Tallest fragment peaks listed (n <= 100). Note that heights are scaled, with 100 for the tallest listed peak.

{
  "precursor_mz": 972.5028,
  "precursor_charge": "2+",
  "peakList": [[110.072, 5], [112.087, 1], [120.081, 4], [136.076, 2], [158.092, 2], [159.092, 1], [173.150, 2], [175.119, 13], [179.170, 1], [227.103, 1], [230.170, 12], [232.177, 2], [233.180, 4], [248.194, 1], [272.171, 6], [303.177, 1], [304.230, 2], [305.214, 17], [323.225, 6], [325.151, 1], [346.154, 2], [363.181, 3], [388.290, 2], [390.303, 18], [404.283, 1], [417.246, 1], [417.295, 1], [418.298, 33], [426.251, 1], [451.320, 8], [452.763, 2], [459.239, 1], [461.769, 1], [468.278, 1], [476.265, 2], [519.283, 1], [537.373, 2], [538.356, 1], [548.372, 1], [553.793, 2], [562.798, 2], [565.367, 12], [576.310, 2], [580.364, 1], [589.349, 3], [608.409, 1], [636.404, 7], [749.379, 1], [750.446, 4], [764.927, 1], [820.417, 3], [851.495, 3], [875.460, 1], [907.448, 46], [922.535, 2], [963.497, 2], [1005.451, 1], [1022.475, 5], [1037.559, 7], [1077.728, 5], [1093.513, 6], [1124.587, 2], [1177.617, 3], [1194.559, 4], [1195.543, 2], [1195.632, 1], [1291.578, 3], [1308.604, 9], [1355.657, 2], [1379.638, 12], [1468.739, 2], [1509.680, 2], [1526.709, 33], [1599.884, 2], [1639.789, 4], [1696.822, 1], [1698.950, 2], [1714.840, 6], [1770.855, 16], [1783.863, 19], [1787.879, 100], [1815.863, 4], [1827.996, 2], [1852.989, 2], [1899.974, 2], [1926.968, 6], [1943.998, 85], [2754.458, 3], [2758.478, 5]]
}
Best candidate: (+304.21)-IFANTADSAC(+57.02)LLGMR (confidence 99%)
Mods: a TMTpro tag on the N-terminus and carbamidomethylation on C10
Calculated monoisotopic mass: 1942.9929 Da
Error: -1.0 ppm
Intensity explained: 58%
Bonds covered: 13 of 14
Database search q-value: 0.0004
Protein match: ATP-dependent 6-phosphofructokinase (PFKM, A0A9F2QW88)
Position in protein: 744-758
Taxon: Python bivittatus
Observed mass: 1942.991 Da
Order taken from the database: G13-M14
Ion assignments:
mz,ion
175.119,y1
363.181,y3
476.265,y4
589.349,y5
749.379,y6
820.417,y7
907.448,y8
1022.475,y9
1093.513,y10
1194.559,y11
1308.604,y12
1379.638,y13
1526.709,y14
418.298,b1
565.367,b2
636.404,b3
750.446,b4
851.495,b5
922.535,b6
1037.559,b7
1124.587,b8
1195.632,b9
1355.657,b10
1468.739,b11
158.092,y1-NH3
346.154,y3-NH3
459.239,y4-NH3
1005.451,y9-NH3
1291.578,y12-NH3
1509.680,y14-NH3
1177.617,b9-H2O
390.303,a1
537.373,a2
608.409,a3
963.497,p-H2O^2+
1943.998,p
112.087,imm R-NH3
120.081,imm F
305.214,intact tag

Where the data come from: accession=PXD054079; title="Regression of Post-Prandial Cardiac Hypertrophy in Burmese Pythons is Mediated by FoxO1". The analysed material came from Python bivittatus. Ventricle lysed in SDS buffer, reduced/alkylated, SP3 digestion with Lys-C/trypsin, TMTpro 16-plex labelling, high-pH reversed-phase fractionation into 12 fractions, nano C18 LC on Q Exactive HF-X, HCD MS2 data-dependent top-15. The sample: material: heart ventricle tissue; mixed: pooled feeding timepoints (TMT multiplex). The sample was digested using trypsin. The peptides were measured on Q Exactive HF-X. The peak lists were processed by MaxQuant, which moves fragments of known charge to their 1+ m/z.